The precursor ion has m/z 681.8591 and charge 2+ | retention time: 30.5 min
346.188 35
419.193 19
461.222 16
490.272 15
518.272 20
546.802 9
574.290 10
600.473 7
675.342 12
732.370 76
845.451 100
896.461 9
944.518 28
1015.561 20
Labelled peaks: {"346.188": "y(4)", "419.193": "b(4)", "490.272": "a(5)", "518.272": "b(5)", "574.290": "y(6)", "675.342": "y(7)", "732.370": "y(8)", "845.451": "y(9)", "944.518": "y(10)", "1015.561": "y(11)"}
Possible identities:
1. LSM[Oxidation]AVIGTIN[Deamidated]GGGR (near certain)
Modified residues: oxidation on M3 and deamidation on N10
Calculated monoisotopic mass: 1361.6973 Da
Mass error: +4.7 ppm
Share of listed intensity explained: 89%

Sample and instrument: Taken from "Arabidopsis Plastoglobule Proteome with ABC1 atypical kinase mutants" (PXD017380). Derived from Arabidopsis thaliana. Sample conditions: strain: Col-0; time: 2.5 weeks growth; medium: soil, 16 hour photoperiod. Proteins were proteolysed with trypsin. MS used: Q Exactive.